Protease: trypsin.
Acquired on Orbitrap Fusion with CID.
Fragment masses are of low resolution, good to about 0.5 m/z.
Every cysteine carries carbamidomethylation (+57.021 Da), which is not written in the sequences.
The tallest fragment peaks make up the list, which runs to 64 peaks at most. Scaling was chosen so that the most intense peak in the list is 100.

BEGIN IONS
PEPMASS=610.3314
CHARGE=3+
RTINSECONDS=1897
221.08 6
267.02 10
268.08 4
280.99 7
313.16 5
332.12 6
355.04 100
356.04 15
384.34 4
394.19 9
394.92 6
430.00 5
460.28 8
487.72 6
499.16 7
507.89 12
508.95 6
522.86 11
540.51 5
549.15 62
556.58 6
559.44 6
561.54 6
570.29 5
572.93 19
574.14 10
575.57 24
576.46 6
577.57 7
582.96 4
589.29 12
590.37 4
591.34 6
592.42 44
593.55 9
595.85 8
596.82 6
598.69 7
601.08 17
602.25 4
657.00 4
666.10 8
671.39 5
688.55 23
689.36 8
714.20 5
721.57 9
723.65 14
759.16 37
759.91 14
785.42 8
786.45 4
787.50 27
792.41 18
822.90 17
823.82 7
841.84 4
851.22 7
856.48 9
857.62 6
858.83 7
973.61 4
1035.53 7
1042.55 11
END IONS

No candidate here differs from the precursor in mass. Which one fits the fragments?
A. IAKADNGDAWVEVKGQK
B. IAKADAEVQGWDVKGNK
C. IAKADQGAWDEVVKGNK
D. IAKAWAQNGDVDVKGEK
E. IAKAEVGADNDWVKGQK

Answer A: IAKADNGDAWVEVKGQK.

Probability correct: 99%
Peak assignments: b4 (384.34), y7^2 (394.19), y4 (460.28), y9^2 (522.86), y15^3 (549.15), y5 (559.44), y16^3 (572.93), y12^2 (666.10), y6-NH3 (671.39), y6 (688.55), y6 13C (689.36), y13^2 (723.65), y14^2 (759.16), b8 (785.42), b8 13C (786.45), y7 (787.50), y15^2 (822.90), b9 (856.48), b9 13C (857.62), y8 (973.61), b10 (1042.55)